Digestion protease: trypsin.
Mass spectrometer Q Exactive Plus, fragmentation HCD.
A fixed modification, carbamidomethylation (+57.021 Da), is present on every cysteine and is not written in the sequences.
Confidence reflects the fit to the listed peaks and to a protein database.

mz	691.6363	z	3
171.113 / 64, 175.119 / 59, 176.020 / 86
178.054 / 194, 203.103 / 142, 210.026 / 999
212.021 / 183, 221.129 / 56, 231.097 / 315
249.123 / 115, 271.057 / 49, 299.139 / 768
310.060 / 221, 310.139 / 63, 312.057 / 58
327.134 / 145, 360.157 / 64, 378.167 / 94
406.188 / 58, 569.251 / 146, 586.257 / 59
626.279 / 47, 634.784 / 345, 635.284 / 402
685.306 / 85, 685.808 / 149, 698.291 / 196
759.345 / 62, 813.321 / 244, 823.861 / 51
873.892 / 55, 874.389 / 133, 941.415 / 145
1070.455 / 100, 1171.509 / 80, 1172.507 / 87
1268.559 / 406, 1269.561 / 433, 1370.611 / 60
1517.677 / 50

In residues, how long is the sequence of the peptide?
Number of residues: 16.

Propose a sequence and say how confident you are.
1. YYTEFTPTEKDEYACR (firm, 99%)

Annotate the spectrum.
175.119 is y1 | 203.103 is int(TE-CO) | 221.129 is int(FT-CO) | 231.097 is int(TE) | 249.123 is int(FT) | 299.139 is a2 | 327.134 is b2 | 360.157 is int(TEF-H2O) | 378.167 is int(TEF) | 406.188 is y3 | 569.251 is y4 | 586.257 is y9(2+) | 634.784 is y10(2+) | 635.284 is y10(2+) isotope | 685.306 is y11(2+) | 698.291 is y5 | 813.321 is y6 | 873.892 is y14(2+) | 941.415 is y7 | 1070.455 is y8 | 1171.509 is y9 | 1172.507 is y9 isotope | 1268.559 is y10 | 1269.561 is y10 isotope

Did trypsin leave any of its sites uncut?
n = 1; after K10.

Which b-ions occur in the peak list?
b2.